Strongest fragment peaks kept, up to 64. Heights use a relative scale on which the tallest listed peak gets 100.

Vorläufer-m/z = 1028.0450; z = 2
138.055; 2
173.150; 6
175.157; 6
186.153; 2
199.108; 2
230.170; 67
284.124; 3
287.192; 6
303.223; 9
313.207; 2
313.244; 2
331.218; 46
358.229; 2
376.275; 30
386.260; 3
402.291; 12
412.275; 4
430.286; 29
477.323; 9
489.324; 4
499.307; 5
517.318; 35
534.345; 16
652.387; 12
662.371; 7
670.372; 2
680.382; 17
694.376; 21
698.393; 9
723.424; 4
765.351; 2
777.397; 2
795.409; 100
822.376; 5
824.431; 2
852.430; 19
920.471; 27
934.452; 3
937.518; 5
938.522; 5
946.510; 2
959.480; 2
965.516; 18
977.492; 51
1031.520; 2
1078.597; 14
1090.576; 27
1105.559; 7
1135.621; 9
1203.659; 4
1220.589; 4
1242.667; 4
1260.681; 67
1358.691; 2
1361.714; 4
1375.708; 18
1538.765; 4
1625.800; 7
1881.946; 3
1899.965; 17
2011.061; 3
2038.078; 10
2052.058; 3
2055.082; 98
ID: (+229.16)-TVSYN(+0.98)GILGPEC(+57.02)GTK(+229.16) (99%)
Precursor mass error: -0.3 ppm
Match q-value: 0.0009
Source protein: Protein-glutamine gamma-glutamyltransferase 2 (TGM2, P21980)
Measured neutral mass: 2054.075 Da
Order taken from the database: P10-E11
Ions assigned:
  795.409 b5
  2055.082 p
  1260.681 y10
  230.170 whole tag
  977.492 y7
  331.218 b1
  517.318 b3
  376.275 y1
  430.286 b2
  920.471 y6
  1090.576 y8
  694.376 y4
  852.430 b6
  1375.708 y11
  965.516 b7
  680.382 b4
  534.345 y3
  1078.597 b8
  652.387 a4
  402.291 a2
  303.223 a1
  1135.621 b9
  477.323 y2
  1625.800 y13
  662.371 b4-H2O
  938.522 a7 isotope
  937.518 a7
  499.307 b3-H2O
  412.275 b2-H2O
  1538.765 y12
  1203.659 y9
  1361.714 b11
  1242.667 y10-H2O
  489.324 a3
  284.124 GPE internal
  1358.691 y11-NH3
  959.480 y7-H2O
  777.397 b5-H2O
  824.431 a6

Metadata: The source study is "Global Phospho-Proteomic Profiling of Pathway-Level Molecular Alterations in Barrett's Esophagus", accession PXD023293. Organism: Homo sapiens. Proteolysis: trypsin. Acquisition was done on Q Exactive HF-X. Fragment peaks have been charge-reduced to 1+ wherever their charge could be determined.